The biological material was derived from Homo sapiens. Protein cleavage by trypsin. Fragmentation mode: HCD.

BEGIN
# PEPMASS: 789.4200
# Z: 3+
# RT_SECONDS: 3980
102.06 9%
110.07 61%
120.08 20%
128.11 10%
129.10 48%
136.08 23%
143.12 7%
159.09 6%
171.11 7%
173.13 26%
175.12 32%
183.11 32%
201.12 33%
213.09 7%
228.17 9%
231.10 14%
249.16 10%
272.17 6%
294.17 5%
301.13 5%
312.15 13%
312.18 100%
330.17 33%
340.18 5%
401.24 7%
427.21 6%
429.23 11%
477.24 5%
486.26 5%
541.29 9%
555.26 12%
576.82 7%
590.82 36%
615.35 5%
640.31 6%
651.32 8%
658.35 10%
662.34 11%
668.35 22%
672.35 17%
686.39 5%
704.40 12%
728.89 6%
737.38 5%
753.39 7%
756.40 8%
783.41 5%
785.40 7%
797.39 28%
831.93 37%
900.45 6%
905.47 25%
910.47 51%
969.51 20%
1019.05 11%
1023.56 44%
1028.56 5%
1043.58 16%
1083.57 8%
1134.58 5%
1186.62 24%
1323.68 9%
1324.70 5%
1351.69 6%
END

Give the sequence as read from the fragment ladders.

The precursor at m/z 789.4200, charge 3+, has a neutral mass of 2365.238 Da.

y series, read from the C-terminus, starting from water plus a proton (19.018):
y1 175.12: +156.10 = R
y2 312.18: +137.06 = H
y3 427.21: +115.03 = D
y4 555.26: +128.05 = Q
y5 668.35: +113.09 = L/I
y6 797.39: +129.04 = E
y7 910.47: +113.08 = L/I
y8 1023.56: +113.09 = L/I
y9 1186.62: +163.06 = Y
y10 1323.68: +137.06 = H
How far from the last y ion to MH+? 1042.57 = unidentified residues

b series, N-terminal residue first, counted from a proton (1.007):
b2 201.12: +200.11 = a gap that may be L/I + S, or T + V (this step gives no order)
b3 330.17: +129.05 = E
b4 429.23: +99.06 = V
b6 704.40: +275.17 = a gap that may be F + K (this step gives no order)
b(n) 1043.58: +339.18 = unidentified residues

Reading, N- to C-terminus: (200.11 Da)EV(275.17 Da)(339.18 Da)HYLLELQDHR (unresolved stretches are given as masses). I and L are not distinguished.

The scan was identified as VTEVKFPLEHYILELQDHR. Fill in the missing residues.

The gap of 200.11 is VT, calculated 200.116.
The gap of 275.17 is KF, calculated 275.163.
The gap of 339.18 is PLE, calculated 339.179.
The whole peptide comes to 2365.243 Da, against 2365.238 measured.

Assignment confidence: near certain, 99%
Ions assigned: {"175.12": "y(1)", "312.18": "y(2)", "427.21": "y(3)", "555.26": "y(4)", "668.35": "y(5)", "797.39": "y(6)", "910.47": "y(7)", "1023.56": "y(8)", "1186.62": "y(9)", "1323.68": "y(10)", "662.34": "y(10)^2", "783.41": "y(12)^2", "831.93": "y(13)^2", "905.47": "y(14)^2", "969.51": "y(15)^2", "1019.05": "y(16)^2", "1083.57": "y(17)^2", "756.40": "y(18)^3", "201.12": "b(2)", "330.17": "b(3)", "429.23": "b(4)", "704.40": "b(6)", "1043.58": "b(9)", "590.82": "b(10)^2", "672.35": "b(11)^2", "728.89": "b(12)^2", "294.17": "y(2)-18", "651.32": "y(5)-17", "183.11": "b(2)-18", "686.39": "b(6)-18", "173.13": "a(2)", "401.24": "a(4)", "213.09": "internal-TE-18", "228.17": "internal-VK", "231.10": "internal-TE", "301.13": "internal-HY", "340.18": "internal-PLE", "477.24": "internal-PLEH", "640.31": "internal-PLEHY", "753.39": "internal-PLEHYI", "102.06": "imm E", "110.07": "imm H", "120.08": "imm F", "136.08": "imm Y"}